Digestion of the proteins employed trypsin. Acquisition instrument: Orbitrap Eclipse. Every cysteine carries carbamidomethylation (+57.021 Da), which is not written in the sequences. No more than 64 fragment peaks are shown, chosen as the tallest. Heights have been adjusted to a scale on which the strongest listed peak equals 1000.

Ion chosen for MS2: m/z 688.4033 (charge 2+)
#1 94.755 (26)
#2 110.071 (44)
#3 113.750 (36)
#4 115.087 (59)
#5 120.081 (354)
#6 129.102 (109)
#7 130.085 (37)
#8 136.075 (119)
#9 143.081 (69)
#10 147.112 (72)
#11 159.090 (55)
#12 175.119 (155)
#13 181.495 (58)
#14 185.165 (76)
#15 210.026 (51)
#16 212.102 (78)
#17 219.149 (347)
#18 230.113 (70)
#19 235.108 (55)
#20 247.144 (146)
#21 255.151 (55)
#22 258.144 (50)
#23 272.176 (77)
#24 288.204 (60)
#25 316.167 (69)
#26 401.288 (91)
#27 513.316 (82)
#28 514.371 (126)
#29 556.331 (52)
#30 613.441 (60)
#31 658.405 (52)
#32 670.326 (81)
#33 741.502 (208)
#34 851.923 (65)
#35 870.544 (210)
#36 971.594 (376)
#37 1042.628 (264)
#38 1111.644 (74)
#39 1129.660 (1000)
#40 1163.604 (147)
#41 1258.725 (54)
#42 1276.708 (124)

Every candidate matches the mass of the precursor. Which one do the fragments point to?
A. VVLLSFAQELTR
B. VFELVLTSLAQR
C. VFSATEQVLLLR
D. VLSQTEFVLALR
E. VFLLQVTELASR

(C)

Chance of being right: 99%
Peak annotations:
175.119 → y1
288.204 → y2
401.288 → y3
514.371 → y4
613.441 → y5
741.502 → y6
870.544 → y7
971.594 → y8
1042.628 → y9
1129.660 → y10
247.144 → b2
1111.644 → y10-H2O
556.331 → y10-H2O²⁺
1258.725 → y11-H2O
316.167 → b3-H2O
219.149 → a2
235.108 → int FS
120.081 → imm F